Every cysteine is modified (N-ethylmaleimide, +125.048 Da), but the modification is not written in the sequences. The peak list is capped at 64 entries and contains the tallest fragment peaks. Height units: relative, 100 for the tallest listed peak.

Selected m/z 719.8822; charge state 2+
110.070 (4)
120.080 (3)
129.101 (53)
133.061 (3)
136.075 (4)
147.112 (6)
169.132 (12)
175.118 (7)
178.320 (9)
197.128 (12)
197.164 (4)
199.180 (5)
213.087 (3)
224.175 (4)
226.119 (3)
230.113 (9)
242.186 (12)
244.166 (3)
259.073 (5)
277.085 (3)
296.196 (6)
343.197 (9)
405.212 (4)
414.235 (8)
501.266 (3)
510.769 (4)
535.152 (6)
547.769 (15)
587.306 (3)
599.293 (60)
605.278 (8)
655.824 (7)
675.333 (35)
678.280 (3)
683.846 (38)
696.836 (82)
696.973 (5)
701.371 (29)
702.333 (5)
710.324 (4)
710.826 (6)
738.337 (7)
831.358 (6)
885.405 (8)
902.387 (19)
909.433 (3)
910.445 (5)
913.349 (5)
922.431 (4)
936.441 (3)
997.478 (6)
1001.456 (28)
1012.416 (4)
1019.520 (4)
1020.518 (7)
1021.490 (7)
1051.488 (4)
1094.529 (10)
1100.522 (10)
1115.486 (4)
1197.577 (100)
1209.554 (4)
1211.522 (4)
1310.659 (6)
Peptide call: KIPVVANYYEDK - 0.65; else KLPVVANYYEDK - 0.35
Matched peaks for the leading candidate:
129.101 y(1)-H2O
136.075 immonium Y
147.112 y(1)
224.175 b(2)-H2O
242.186 b(2)
296.196 b(6)-NH3 2+
599.293 y(10) 2+
902.387 y(7)
1001.456 y(8)
1100.522 y(9)
1197.577 y(10)
1310.659 y(11)

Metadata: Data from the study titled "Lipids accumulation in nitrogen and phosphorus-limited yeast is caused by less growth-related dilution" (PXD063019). Species listed for the study: Yarrowia lipolytica and Rhodotorula toruloides. Sample conditions: strain: IFO0880; material: cells; method: label-free data-dependent acquisition, Orbitrap Fusion Lumos. Digestion enzyme: trypsin. Dissociation method: HCD.